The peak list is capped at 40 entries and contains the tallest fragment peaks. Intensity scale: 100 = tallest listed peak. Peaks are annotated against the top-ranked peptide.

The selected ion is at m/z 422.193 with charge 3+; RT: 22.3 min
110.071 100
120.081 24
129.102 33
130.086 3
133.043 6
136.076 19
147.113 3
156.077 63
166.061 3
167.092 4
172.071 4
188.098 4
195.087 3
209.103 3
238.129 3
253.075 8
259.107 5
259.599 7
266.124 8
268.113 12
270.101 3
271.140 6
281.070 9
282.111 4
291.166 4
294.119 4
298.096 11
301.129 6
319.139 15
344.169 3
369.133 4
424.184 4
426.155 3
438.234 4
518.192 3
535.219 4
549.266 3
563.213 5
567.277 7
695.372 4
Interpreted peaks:
H immonium: 110.071
y1: 156.077
Y immonium: 136.076
y2: 319.139
b2: 298.096
int. HAG: 266.124
int. NGV: 271.140
a1: 133.043
y2-H2O: 301.129
b5: 563.213
int. GH-CO: 167.092
b8^2: 424.184
int. NG: 172.071
b3: 369.133
a5: 535.219
b5^2: 282.111
b4: 426.155
int. HA: 209.103
int. GH: 195.087
a2: 270.101
Peptide: C[Carbamidomethyl]HAGHLNGVYH
Estimated confidence: 0.99
Also possible: -
Theoretical neutral mass: 1263.5567 Da; Protein match: Fibrinogen gamma chain (Fgg, Q8VCM7); Measured neutral mass: 1263.557 Da; Stretches of unproven order: C1-H2, L6-G8

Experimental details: The sample comes from Mus musculus. Sample conditions: strain: CD1; material: plasma; extract: heparin-bound fraction; health: normal pancreas. Digestion was done with trypsin. The mass spectrometer was Q Exactive.